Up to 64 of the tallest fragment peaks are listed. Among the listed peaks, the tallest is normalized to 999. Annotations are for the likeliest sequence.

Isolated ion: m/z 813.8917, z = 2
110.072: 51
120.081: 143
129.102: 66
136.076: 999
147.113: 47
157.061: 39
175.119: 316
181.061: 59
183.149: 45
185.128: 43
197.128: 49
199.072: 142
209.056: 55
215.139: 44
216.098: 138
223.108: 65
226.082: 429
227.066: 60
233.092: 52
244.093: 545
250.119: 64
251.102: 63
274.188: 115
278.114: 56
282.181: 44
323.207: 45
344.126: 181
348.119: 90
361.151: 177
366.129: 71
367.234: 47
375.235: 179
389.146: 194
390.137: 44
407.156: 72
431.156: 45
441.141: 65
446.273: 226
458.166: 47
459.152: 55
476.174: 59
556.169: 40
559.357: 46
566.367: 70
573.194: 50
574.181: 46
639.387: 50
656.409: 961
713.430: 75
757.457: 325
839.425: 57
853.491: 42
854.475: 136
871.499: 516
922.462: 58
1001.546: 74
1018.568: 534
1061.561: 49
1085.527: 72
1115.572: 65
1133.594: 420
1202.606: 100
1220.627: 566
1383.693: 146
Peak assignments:
175.119: y1 +R
274.188: y2 +V
375.235: y3 +T
446.273: y4 +A
559.357: y5 +I
656.409: y6 +P
757.457: y7 +T
871.499: y8 +N
1018.568: y9 +F
1133.594: y10 +D
1220.627: y11 +S
1383.693: y12 +Y
244.093: b2 +EN
407.156: b3 +Y
639.387: y6-NH3
853.491: y8-H2O
854.475: y8-NH3
1001.546: y9-NH3
1202.606: y11-H2O
226.082: b2-H2O
227.066: b2-NH3
389.146: b3-H2O
476.174: b4-H2O
216.098: a2
185.128: internal IA
223.108: internal YS-CO
233.092: internal YS-H2O
250.119: internal NY-CO
251.102: internal YS
278.114: internal NY
282.181: internal PIA
348.119: internal YSD-H2O
366.129: internal YSD
120.081: imm F
136.076: imm Y
Proposed peptides:
1) ENYSDFNTPIATVR: high, 99%
Elemental formula: C71H107N19O25 | Cleavages seen: 12 of 13 | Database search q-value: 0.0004 | Residues the ladder does not order: E1-N2

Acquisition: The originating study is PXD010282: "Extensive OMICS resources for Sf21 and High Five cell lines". Species listed for the study: Spodoptera frugiperda and Trichoplusia ni. Recorded for this sample: strain: Sf21; material: cells; extract: tryptic peptides, high pH reversed-phase prefractionated; method: MaxQuant Andromeda peak list, HCD FTMS. Peptides were produced with trypsin as the protease. The peak lists were processed by MaxQuant, which moves fragments of known charge to their 1+ m/z.